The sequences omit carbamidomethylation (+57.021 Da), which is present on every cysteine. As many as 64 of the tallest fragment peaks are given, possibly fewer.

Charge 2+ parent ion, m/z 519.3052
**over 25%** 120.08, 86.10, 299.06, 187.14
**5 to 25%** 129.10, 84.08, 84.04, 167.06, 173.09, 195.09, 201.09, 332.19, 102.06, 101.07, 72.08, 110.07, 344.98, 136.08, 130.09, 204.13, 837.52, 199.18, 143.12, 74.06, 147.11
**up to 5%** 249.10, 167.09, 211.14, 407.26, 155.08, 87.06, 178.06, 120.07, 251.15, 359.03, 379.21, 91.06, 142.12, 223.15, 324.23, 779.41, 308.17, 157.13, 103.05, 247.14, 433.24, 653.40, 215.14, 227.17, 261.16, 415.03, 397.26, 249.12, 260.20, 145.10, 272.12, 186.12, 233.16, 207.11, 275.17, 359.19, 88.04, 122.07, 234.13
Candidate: AEAIFVFLK
Estimated confidence: 98%
Elemental formula: C52H80N10O12 | Mass error: +0.1 ppm | Intensity explained: 55% | Bonds covered: 6 of 8 | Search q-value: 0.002
Interpreted peaks: 147.11 is y1; 260.20 is y2; 407.26 is y3; 653.40 is y5; 837.52 is y7; 201.09 is b2; 272.12 is b3; 129.10 is y1-H2O; 130.09 is y1-NH3; 173.09 is a2; 332.19 is internal-AIF; 72.08 is imm V; 84.04 is imm E-H2O; 84.08 is imm K-NH3; 86.10 is imm L/I; 102.06 is imm E; 120.08 is imm F

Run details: Sample organism: Mytilus edulis. The protein sample was treated with trypsin for digestion. Instrument | Q Exactive.